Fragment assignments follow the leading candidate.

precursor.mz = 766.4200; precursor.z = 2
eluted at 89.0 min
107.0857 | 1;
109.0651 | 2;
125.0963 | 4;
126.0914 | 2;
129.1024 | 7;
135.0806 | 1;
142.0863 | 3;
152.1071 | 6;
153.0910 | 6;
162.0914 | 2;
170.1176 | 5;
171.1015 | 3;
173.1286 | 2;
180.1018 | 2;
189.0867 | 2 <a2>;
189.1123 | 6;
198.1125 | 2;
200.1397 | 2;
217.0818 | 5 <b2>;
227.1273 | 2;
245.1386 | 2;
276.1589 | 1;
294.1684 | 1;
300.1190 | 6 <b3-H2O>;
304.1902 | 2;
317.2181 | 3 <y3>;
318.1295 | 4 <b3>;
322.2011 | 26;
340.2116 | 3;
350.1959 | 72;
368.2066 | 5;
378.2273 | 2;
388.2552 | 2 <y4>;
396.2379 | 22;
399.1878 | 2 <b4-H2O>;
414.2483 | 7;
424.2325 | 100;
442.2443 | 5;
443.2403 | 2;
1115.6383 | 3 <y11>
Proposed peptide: SETVSSLNNVLAKLG
Confidence in the match: fairly high
Chemical formula: C65H114N18O24; Explained intensity: 8%; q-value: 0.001; Neutral mass: 1530.825 Da; Cleavage: one end was not made by the enzyme

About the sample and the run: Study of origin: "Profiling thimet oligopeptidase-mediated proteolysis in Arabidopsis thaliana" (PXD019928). Sample source (organism): Arabidopsis thaliana. Label-free peptidomics compares the endogenous leaf peptidome of wild-type Arabidopsis (Col-0) with a top1top2 thimet oligopeptidase double knockout to find putative TOP substrates in vivo. Three biological replicates per genotype were grown for 6 weeks and leaves harvested. Conditions of this sample: strain: Col-0; material: leaf (rosette); genotype: wild type; time: 6 weeks; extract: TCA/acetone extract, SCX peptide enrichment. The proteins were cleaved with trypsin. MS instrument: Q Exactive HF-X.